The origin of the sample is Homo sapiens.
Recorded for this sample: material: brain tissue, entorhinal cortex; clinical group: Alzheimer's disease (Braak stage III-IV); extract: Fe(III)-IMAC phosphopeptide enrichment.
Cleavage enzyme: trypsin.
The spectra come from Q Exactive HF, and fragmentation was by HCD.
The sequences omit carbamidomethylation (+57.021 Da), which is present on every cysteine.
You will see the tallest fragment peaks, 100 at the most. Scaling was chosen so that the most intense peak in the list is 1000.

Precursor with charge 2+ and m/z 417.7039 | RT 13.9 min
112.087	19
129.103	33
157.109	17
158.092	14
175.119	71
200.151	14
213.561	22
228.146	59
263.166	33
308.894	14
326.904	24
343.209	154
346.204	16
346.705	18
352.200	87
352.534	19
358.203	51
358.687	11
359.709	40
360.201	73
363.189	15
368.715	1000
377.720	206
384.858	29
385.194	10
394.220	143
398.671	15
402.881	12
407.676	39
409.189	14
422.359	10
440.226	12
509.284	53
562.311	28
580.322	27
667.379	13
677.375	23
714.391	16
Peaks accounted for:
175.119: y(1)
343.209: y(3)
228.146: b(2)
157.109: y(1)-H2O
158.092: y(1)-NH3
509.284: y(5)-H3PO4
394.220: b(4)-H3PO4
562.311: b(6)-H3PO4
200.151: a(2)
368.715: precursor-H3PO4²⁺
409.189: precursor-NH3²⁺
112.087: Imm-R-NH3
Best hit: ARPS(+79.97)PAR (90%)
Modified residues: phosphorylation on S4
Molecular formula: C31H56N13O12P
Calculated mass: 833.3909 Da
Intensity explained: 65%
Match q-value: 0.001
From protein: Glutamate receptor ionotropic, kainate 4 (GRIK4, Q16099)
Protein positions: 933-939
Protein's organism: Homo sapiens
Residues the ladder does not order: A1-R2, P3-S4, P5-A6